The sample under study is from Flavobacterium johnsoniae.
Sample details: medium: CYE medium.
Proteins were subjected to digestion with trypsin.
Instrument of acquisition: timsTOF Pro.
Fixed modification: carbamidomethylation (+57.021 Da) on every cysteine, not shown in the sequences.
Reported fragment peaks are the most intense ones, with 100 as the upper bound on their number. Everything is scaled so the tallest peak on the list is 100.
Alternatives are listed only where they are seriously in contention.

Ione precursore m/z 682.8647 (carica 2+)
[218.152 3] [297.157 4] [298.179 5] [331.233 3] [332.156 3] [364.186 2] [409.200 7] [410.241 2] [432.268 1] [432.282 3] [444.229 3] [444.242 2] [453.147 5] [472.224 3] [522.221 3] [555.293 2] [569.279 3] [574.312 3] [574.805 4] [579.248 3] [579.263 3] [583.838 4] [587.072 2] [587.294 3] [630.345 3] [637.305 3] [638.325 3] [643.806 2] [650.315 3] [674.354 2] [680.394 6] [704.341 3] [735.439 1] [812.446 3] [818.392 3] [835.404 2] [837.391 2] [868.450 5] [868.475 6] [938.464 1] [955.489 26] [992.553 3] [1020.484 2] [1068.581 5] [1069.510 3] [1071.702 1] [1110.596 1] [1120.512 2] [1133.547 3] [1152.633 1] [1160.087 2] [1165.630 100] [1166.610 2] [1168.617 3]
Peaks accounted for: [(218.152, "y2"), (297.157, "b3"), (298.179, "int. PLS"), (331.233, "y3"), (410.241, "b4"), (432.282, "y4"), (574.312, "y11-H2O++"), (574.805, "y11-NH3++"), (674.354, "p-NH3++"), (680.394, "y6"), (868.450, "y8"), (938.464, "y9-NH3"), (955.489, "y9"), (1068.581, "y10"), (1165.630, "y11")]
Best candidate: AQPLSGMTFTIAK (99%)
Formula: C61H101N15O18S; Error: -1.6 ppm; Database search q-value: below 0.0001; Protein match: 5'-nucleotidase, C-terminal domain (SAMN05444388_104104, A0A1M5MA65); Location: 171-183; Stretches of unproven order: A1-Q2, G6-M7, T8-F9, A12-K13